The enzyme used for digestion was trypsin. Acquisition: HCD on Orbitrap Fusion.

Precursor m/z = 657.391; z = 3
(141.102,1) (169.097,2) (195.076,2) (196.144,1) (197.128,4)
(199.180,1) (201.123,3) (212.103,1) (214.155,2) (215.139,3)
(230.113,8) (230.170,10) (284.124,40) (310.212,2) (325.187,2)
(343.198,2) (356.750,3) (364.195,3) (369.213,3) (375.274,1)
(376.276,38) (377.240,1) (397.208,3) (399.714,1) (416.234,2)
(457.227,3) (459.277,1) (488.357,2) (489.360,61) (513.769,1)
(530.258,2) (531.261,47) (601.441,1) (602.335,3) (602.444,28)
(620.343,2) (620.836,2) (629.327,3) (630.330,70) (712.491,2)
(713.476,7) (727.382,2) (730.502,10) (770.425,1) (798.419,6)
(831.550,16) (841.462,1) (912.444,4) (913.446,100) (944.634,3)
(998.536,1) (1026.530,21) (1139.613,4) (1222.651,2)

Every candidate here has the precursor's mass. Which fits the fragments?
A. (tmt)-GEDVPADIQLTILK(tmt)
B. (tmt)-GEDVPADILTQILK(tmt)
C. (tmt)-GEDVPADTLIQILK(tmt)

Option B: (tmt)-GEDVPADILTQILK(tmt).

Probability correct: 99%
Peak labels: 141.102 [int. PA-CO], 169.097 [int. PA], 197.128 [int. VP], 212.103 [int. TQ-H2O], 215.139 [int. LT], 230.113 [int. TQ], 230.170 [cleaved tag], 284.124 [int. PAD], 325.187 [int. LTQ-H2O], 343.198 [int. LTQ], 376.276 [y1], 397.208 [int. PADI], 416.234 [b2], 489.360 [y2], 531.261 [b3], 602.335 [a4], 602.444 [y3], 630.330 [b4], 712.491 [y4-H2O], 713.476 [y4-NH3], 727.382 [b5], 730.502 [y4], 770.425 [a6], 798.419 [b6], 831.550 [y5], 913.446 [b7], 944.634 [y6], 998.536 [a8], 1026.530 [b8], 1139.613 [b9], 1222.651 [b10-H2O]